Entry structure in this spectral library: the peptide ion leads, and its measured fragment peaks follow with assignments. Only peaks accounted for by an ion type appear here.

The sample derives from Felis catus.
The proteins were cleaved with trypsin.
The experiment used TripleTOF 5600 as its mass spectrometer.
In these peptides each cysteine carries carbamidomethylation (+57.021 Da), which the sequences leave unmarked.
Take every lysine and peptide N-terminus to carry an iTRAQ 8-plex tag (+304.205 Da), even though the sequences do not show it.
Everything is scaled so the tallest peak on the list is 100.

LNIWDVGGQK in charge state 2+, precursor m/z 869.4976
418.30	96	b1
451.31	72	y1
532.34	100	b2
617.43	34	a3
636.39	29	y3
645.43	51	b3
693.42	41	y4
792.48	51	y5
907.52	26	y6
946.52	60	b5
Confidence: strong, 90%

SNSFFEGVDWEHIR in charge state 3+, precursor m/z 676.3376
110.07	34	immonium H
159.09	23	immonium W
175.12	33	y1
223.15	13	int HI-CO
251.15	13	int HI
277.12	14	int FE
288.21	13	y2
305.21	21	whole tag
425.27	22	y3
488.27	12	b2-H2O
506.29	30	b2
554.31	25	y4
565.33	13	a3
575.30	37	b3-H2O
593.31	83	b3
712.39	27	a4
722.38	12	b4-H2O
740.39	100	b4
855.40	25	y6
1011.49	29	y8
1140.54	18	y9
Confidence: very strong, 99%